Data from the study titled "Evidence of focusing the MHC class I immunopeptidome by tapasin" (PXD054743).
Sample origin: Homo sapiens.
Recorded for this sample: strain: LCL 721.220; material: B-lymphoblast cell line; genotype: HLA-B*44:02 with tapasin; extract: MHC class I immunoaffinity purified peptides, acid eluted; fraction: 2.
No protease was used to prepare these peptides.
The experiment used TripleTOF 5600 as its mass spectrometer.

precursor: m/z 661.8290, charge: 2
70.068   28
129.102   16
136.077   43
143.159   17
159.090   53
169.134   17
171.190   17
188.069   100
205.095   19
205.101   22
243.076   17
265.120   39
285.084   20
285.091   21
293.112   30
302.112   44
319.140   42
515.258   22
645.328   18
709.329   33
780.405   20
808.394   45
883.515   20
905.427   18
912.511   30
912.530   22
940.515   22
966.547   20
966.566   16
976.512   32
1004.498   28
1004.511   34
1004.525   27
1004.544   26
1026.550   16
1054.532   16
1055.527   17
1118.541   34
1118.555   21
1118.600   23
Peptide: YEM(+15.99)IRVPVNW [99%]
Modifications: oxidation on M3; Chemical formula: C61H91N15O16S; Calculated monoisotopic mass: 1321.6489 Da; Precursor error: -4.1 ppm; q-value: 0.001; Protein match: Plastin-1 (PLS1, Q14651); Residues: 431-440
Labelled peaks: 136.077: Y immonium, 159.090: W immonium, 205.095: y1, 265.120: a2, 293.112: b2, 302.112: y2-NH3, 319.140: y2, 515.258: y4, 645.328: b5-CH4SO, 709.329: b5, 780.405: a6, 808.394: b6, 883.515: y7, 940.515: b8-CH4SO, 966.547: y8-CH4SO, 1004.525: b8, 1118.555: b9